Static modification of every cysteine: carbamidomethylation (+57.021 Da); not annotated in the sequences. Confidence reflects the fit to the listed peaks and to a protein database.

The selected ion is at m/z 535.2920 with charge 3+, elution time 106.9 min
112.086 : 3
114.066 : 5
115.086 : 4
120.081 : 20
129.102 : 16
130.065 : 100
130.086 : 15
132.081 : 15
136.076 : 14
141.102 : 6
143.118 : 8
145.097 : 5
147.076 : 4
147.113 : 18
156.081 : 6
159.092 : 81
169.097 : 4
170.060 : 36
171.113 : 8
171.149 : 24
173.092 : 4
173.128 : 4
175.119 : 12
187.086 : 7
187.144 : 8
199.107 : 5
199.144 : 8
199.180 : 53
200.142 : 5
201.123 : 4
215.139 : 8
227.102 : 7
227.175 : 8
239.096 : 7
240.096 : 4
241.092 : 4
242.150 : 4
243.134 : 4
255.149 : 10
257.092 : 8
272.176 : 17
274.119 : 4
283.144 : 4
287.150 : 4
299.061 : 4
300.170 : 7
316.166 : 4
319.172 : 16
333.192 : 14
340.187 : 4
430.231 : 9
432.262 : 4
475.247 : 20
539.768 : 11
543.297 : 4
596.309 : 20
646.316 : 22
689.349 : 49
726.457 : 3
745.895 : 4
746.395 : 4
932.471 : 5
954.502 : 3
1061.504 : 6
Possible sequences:
#1 LIWLEFRPTESGR [99%]
Molecular formula: C74H114N20O20
Theoretical neutral mass: 1602.8518 Da
Mass error: +1.5 ppm
Intensity explained: 47%
Bonds covered: 8 of 12
Protein: Peptidase S9 prolyl oligopeptidase catalytic domain-containing protein (LOC100794040, K7MQY6)
Residues: 43-55
Protein's organism: Glycine max
Neutral mass: 1602.854 Da
Peak labels:
112.086 : 3 imm(R-NH3)
114.066 : 5 unknown
115.086 : 4 unknown
120.081 : 20 imm(F)
129.102 : 16 unknown
130.065 : 100 unknown
130.086 : 15 unknown
132.081 : 15 unknown
136.076 : 14 unknown
141.102 : 6 unknown
143.118 : 8 unknown
145.097 : 5 unknown
147.076 : 4 unknown
147.113 : 18 unknown
156.081 : 6 unknown
159.092 : 81 imm(W)
169.097 : 4 unknown
170.060 : 36 unknown
171.113 : 8 internal PT-CO
171.149 : 24 unknown
173.092 : 4 unknown
173.128 : 4 unknown
175.119 : 12 y(1)
187.086 : 7 unknown
187.144 : 8 unknown
199.107 : 5 internal PT
199.144 : 8 unknown
199.180 : 53 a(2)
200.142 : 5 unknown
201.123 : 4 unknown
215.139 : 8 internal LE-CO
227.102 : 7 unknown
227.175 : 8 b(2)
239.096 : 7 unknown
240.096 : 4 unknown
241.092 : 4 unknown
242.150 : 4 unknown
243.134 : 4 internal LE
255.149 : 10 unknown
257.092 : 8 unknown
272.176 : 17 internal IW-CO
274.119 : 4 unknown
283.144 : 4 unknown
287.150 : 4 unknown
299.061 : 4 unknown
300.170 : 7 internal IW
316.166 : 4 unknown
319.172 : 16 y(3)
333.192 : 14 unknown
340.187 : 4 unknown
430.231 : 9 unknown
432.262 : 4 unknown
475.247 : 20 y(8)(2+)
539.768 : 11 y(9)(2+)
543.297 : 4 unknown
596.309 : 20 y(10)(2+)
646.316 : 22 y(6)
689.349 : 49 y(11)(2+)
726.457 : 3 unknown
745.895 : 4 y(12)(2+)
746.395 : 4 y(12)(2+) isotope
932.471 : 5 unknown
954.502 : 3 unknown
1061.504 : 6 y(9)-NH3

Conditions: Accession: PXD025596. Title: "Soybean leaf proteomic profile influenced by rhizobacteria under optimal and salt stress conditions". Biological source: Glycine max. Sample details: material: leaf; setting: growth chamber, vermiculite; time: 28 days after planting. Digestion: trypsin. Spectrometer: Q Exactive HF.